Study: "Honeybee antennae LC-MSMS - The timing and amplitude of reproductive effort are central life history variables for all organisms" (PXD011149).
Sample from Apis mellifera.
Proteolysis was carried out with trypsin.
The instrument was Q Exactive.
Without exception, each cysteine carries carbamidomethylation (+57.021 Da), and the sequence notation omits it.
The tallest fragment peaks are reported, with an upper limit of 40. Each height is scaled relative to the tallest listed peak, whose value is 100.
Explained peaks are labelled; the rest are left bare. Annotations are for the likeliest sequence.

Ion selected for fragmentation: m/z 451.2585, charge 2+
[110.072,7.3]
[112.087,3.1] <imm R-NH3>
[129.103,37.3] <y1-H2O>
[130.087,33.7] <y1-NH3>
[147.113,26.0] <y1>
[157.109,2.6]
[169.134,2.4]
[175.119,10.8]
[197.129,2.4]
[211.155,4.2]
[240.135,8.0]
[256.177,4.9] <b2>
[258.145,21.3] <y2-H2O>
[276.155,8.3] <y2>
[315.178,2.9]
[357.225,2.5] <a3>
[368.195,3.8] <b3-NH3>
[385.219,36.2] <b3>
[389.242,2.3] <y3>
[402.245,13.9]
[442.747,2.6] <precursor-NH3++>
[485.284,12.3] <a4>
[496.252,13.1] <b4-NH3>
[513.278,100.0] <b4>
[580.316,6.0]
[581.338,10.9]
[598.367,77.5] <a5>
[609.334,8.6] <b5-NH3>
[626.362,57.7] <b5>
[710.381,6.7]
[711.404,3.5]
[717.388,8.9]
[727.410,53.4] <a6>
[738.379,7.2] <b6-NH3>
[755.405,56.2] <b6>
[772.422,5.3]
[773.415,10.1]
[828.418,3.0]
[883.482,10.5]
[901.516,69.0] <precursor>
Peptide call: RVEQLEK
Probability correct: 0.99
Mass error: -0.5 ppm | Intensity explained: 84% | Cleavages seen: 5 of 6 | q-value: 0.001 | Protein match: Paramyosin (LOC409787, A0A7M7L7D3) | Residues: 371-377 | Organism: Apis mellifera | Measured neutral mass: 900.502 Da